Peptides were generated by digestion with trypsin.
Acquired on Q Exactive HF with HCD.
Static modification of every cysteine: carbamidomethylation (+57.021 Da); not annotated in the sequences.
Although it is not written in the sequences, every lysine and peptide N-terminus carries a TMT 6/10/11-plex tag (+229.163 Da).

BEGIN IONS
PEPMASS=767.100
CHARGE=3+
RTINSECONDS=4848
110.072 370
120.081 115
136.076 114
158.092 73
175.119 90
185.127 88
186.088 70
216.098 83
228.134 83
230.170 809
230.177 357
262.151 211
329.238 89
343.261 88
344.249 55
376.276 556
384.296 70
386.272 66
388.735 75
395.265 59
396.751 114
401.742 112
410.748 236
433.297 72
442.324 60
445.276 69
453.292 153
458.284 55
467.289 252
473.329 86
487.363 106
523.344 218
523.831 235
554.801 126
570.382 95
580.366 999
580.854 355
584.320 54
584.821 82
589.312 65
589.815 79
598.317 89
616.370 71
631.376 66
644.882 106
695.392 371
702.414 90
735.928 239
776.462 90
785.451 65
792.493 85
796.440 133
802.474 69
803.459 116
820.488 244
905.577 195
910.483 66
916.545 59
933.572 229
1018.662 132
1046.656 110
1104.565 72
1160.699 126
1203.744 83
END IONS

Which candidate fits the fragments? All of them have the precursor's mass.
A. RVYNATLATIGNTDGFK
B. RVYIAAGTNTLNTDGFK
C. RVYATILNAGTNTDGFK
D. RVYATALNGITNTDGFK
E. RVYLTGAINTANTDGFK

RVYATILNAGTNTDGFK, listed as C. Matched b and y ions: 7 for A, 7 for B, 17 for C, 10 for D and 7 for E.

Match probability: 0.99
Assigned peaks: 376.276 = y(1) | 523.344 = y(2) | 580.366 = y(3) | 695.392 = y(4) | 796.440 = y(5) | 910.483 = y(6) | 386.272 = b(1) | 820.488 = b(5) | 410.748 = b(5)++ | 933.572 = b(6) | 467.289 = b(6)++ | 1046.656 = b(7) | 523.831 = b(7)++ | 1160.699 = b(8) | 580.854 = b(8)++ | 616.370 = b(9)++ | 644.882 = b(10)++ | 631.376 = b(3)-NH3 | 702.414 = b(4)-NH3 | 802.474 = b(5)-H2O | 803.459 = b(5)-NH3 | 401.742 = b(5)-H2O++ | 916.545 = b(6)-NH3 | 458.284 = b(6)-H2O++ | 792.493 = a(5) | 905.577 = a(6) | 1018.662 = a(7) | 158.092 = internal-NA-CO | 186.088 = internal-NA | 216.098 = internal-TN | 228.134 = internal-LN | 120.081 = F immonium | 136.076 = Y immonium | 230.170 = intact tag